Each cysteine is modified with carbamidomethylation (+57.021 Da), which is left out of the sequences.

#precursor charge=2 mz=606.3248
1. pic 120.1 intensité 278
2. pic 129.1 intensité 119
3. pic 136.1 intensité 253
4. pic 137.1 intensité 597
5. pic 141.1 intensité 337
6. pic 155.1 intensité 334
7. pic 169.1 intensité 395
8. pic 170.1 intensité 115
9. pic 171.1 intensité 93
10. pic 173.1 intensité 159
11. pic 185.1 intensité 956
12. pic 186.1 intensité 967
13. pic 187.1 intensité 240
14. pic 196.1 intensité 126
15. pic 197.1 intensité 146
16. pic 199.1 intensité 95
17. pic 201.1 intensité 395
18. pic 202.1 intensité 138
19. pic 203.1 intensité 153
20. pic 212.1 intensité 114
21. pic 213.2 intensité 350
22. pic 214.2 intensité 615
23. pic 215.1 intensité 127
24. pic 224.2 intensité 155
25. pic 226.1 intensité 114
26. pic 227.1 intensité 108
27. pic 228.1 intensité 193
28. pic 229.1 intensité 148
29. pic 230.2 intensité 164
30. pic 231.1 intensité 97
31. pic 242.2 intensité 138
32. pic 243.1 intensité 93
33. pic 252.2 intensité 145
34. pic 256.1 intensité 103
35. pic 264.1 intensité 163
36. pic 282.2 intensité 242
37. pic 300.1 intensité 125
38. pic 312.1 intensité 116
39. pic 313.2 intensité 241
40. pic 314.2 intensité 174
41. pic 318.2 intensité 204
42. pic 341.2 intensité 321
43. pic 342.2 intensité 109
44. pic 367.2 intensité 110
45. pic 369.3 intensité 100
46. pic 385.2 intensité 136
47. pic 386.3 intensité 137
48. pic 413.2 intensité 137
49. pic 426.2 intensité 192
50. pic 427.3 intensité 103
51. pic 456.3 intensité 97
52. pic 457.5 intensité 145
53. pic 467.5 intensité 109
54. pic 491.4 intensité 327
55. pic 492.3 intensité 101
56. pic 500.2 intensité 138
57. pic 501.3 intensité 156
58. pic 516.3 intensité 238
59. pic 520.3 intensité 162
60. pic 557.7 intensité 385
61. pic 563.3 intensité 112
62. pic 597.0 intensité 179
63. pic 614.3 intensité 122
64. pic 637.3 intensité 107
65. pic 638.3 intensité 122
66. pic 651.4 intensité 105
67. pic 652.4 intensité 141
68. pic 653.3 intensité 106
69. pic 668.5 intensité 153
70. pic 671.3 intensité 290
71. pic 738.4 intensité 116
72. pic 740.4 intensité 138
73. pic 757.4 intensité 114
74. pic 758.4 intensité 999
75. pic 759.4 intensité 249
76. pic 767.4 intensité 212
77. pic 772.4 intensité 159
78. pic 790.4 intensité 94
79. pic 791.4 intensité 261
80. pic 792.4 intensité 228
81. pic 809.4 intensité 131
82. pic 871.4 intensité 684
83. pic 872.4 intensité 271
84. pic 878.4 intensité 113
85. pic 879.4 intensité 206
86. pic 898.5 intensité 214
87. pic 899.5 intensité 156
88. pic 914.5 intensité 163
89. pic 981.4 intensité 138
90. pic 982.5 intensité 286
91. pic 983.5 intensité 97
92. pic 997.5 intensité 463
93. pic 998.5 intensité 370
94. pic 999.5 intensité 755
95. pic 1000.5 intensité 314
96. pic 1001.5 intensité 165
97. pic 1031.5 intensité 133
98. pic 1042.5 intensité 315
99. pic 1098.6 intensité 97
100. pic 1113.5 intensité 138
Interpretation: IVQISGNSMPR(+10) (99%)
Formula: C44[13C]6H88N12[15N]4O16S
Intensity explained: 29%
Bond coverage: 9 of 10
Protein: SAFB-like transcription modulator (SLTM, Q9NWH9)
Neutral mass: 1210.635 Da
Stretches of unproven order: P10-R11
Marked peaks:
ion	m/z
y7	758.4
y1 or a2	185.1
y9	999.5
y8	871.4
b2	213.2
b3	341.2
y9 iso1	1000.5
y6	671.3
y9-NH3	982.5
y8 iso1	872.4
y7 iso1	759.4
y2	282.2
a3	313.2
y4	500.2
y3	413.2
y5	614.3
y9-NH3 iso1	983.5
y10	1098.6

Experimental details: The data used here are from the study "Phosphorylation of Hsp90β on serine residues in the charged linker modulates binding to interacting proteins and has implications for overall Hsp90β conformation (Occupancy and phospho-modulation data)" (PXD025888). Species of origin: Homo sapiens. The spectra were recorded on Orbitrap Fusion. Low-resolution MS/MS; allow 0.5 m/z on fragment masses.